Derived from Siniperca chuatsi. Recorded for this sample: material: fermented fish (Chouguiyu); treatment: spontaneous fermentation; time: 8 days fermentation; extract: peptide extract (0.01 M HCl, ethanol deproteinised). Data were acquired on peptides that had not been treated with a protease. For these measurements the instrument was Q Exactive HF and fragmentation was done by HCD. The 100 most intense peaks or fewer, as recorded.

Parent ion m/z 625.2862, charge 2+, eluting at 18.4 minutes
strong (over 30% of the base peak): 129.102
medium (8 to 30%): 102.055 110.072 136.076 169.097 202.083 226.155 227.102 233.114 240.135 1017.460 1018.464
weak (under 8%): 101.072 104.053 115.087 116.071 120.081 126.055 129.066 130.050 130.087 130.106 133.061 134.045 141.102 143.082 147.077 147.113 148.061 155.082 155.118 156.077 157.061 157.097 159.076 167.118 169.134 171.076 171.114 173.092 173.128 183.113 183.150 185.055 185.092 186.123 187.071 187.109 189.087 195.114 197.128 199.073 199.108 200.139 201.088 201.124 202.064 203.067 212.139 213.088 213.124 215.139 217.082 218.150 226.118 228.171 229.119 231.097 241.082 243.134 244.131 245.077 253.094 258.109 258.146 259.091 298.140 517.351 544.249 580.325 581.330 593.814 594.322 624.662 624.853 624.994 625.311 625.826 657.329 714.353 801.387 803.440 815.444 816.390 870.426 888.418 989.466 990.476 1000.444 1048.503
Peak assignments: 134.045 (y1+); 233.114 (y2+); 202.083 (b2+); 544.249 (b5+); 657.329 (b6+); 714.353 (b7+); 801.387 (b8+); 888.418 (b9+); 1017.460 (b10+); 185.055 (b2-NH3+); 989.466 (a10+); 102.055 (imm(E)); 990.476 (a10+ 13C); 1018.464 (b10+ 13C)
Candidates:
1) SNADRLGSSEVD | 0.90
Elemental formula: C48H80N16O23; Calculated mass: 1248.5582 Da; Mass error: -0.3 ppm; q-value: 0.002; Observed mass: 1248.558 Da